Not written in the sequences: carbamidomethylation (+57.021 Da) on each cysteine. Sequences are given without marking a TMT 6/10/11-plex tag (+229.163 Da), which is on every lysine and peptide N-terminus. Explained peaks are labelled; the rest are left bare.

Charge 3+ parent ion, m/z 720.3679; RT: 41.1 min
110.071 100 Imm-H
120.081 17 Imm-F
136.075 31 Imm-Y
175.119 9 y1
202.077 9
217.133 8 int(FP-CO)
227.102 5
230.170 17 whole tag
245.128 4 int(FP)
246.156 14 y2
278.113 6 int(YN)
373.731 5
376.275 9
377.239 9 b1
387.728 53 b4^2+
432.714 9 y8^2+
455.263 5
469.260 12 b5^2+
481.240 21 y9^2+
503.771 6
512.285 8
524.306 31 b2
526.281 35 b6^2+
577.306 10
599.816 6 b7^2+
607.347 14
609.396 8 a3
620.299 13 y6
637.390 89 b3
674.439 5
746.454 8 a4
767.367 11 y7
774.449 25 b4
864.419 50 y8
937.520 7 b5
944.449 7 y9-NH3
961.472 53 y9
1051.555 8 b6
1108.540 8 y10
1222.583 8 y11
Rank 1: FFLHYNFPPFSTGEAR
How sure: confident
Observed mass: 2158.082 Da; Residues whose order the peaks leave open: S11-E14

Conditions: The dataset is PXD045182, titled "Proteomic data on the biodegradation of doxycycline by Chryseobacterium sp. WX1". Sample organism: Chryseobacterium sp. P567. Sample conditions: strain: WX1; material: cells; time: 24 h; medium: doxycycline degradation medium. Protease: trypsin. Fragmentation was carried out by HCD, with Orbitrap Exploris 480 as the instrument.